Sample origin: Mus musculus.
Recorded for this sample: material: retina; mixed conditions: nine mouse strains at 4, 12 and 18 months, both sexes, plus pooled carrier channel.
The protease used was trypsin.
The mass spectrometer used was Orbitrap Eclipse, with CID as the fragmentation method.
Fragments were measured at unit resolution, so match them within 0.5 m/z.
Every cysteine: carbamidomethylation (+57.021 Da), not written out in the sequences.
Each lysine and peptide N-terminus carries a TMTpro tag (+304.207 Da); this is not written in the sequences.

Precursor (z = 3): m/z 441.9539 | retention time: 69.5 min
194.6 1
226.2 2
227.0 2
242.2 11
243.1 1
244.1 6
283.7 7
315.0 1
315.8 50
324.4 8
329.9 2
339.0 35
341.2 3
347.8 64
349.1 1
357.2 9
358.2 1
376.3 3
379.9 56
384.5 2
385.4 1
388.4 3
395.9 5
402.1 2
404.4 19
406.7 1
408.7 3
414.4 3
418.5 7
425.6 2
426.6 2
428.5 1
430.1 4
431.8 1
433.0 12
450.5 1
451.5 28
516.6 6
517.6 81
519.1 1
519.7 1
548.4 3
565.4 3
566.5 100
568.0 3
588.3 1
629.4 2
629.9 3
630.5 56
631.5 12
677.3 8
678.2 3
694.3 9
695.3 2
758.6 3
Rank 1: VILDGAK (65%)
Observed mass: 1322.840 Da
Fragment assignments: b2 (517.6), y4²⁺ (347.8), b3 (630.5), b3²⁺ (315.8), y1 (451.5), b1 or y5²⁺ (404.4), b3 M+1 (631.5), y4 (694.3), a1 (376.3), y4 M+1 (695.3)